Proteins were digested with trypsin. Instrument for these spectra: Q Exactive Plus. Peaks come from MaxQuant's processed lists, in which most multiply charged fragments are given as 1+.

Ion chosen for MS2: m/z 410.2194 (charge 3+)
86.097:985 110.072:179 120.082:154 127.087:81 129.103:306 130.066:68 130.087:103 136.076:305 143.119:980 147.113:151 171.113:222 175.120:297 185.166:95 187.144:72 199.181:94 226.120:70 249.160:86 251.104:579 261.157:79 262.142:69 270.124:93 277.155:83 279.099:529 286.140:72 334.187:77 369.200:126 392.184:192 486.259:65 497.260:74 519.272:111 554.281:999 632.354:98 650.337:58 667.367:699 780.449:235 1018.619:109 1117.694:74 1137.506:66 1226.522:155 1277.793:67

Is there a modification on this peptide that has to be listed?
No, none.

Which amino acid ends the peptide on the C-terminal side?
Arginine, i.e. R.

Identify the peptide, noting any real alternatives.
AVDYLIGQGHR
Estimated probability: 99%

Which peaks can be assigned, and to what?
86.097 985 immonium L/I
110.072 179 immonium H
120.082 154 unassigned
127.087 81 unassigned
129.103 306 unassigned
130.066 68 unassigned
130.087 103 unassigned
136.076 305 immonium Y
143.119 980 a2
147.113 151 unassigned
171.113 222 b2
175.120 297 y1
185.166 95 unassigned
187.144 72 unassigned
199.181 94 unassigned
226.120 70 unassigned
249.160 86 int YL-CO
251.104 579 int DY-CO
261.157 79 unassigned
262.142 69 unassigned
270.124 93 unassigned
277.155 83 int YL
279.099 529 int DY
286.140 72 b3
334.187 77 y6++
369.200 126 y3
392.184 192 int DYL
486.259 65 unassigned
497.260 74 y4
519.272 111 unassigned
554.281 999 y5
632.354 98 unassigned
650.337 58 y6-NH3
667.367 699 y6
780.449 235 y7
1018.619 109 unassigned
1117.694 74 unassigned
1137.506 66 unassigned
1226.522 155 unassigned
1277.793 67 unassigned